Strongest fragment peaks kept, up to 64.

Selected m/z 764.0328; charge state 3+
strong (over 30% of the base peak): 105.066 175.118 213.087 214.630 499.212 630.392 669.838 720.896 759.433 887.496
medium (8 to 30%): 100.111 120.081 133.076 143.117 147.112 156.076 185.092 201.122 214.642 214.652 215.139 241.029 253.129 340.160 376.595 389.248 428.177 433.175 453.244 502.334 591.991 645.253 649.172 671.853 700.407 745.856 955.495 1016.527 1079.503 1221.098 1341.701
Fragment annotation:
| m/z | ion |
|---|---|
| 759.433 | y6 |
| 630.392 | y5 |
| 213.087 | b2-H2O |
| 175.118 | y1 |
| 887.496 | y7 |
| 499.212 | b6-H2O |
| 428.177 | b5-H2O |
| 1341.701 | y11 |
| 1016.527 | y8 |
| 389.248 | y3 |
| 433.175 | int PTM(+15.99)S |
| 502.334 | y4 |
| 645.253 | int PTM(+15.99)SPD |
Candidate peptides:
  ETTGGAPTM(+15.99)SPDLEQEQLTIR, strong
Mods: oxidation on M9; Calculated mass: 2289.0795 Da; Mass error: -1.3 ppm; Intensity explained: 40%; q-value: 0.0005; Protein's organism: Mus musculus

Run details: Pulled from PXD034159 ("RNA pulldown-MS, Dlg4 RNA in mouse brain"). This one is from Mus musculus. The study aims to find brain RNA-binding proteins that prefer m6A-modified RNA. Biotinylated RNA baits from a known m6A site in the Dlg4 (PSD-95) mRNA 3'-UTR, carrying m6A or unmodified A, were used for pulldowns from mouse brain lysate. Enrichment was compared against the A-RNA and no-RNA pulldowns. Sample details: material: brain lysate; extract: RNA pulldown eluate (biotin elution). Protease used: trypsin. Recorded on Q Exactive HF.